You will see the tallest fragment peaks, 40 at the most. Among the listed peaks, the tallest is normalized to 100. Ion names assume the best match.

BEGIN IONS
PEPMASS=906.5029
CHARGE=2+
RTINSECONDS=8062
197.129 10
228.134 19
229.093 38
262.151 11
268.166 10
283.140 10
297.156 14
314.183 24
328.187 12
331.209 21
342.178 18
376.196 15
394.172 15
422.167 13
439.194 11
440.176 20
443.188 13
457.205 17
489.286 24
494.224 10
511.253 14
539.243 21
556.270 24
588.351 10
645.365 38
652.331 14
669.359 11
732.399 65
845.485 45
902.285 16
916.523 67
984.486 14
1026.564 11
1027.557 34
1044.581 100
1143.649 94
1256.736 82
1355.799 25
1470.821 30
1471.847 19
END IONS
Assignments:
262.151	y2
376.196	y3
588.351	y5
645.365	y6
732.399	y7
845.485	y8
916.523	y9
1044.581	y10
1143.649	y11
1256.736	y12
1355.799	y13
1470.821	y14
229.093	b3
342.178	b4
457.205	b5
556.270	b6
669.359	b7
1026.564	y10-18
1027.557	y10-17
439.194	b5-18
440.176	b5-17
539.243	b6-17
652.331	b7-17
314.183	a4
228.134	internal NI
328.187	internal IDV
First choice: GGNIDVLVQALSGVLNSR [0.99]
PTMs: none
Formula: C77H134N24O26
Calculated mass: 1810.9901 Da
Share of listed intensity explained: 81%
Order not shown by the fragments: G1-N3, V14-L15, S17-R18

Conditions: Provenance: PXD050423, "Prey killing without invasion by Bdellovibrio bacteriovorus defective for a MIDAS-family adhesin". Sample conditions: organism: Escherichia coli prey with Bdellovibrio bacteriovorus predator; strain: B. bacteriovorus HD100 Δbd0875 on E. coli S17-1; material: empty bdelloplasts enriched by Percoll gradient; genotype: predator deletion of bd0875 (MIDAS adhesin). Peptides were generated by digestion with trypsin. MS2 spectra: HCD, acquired on Q Exactive.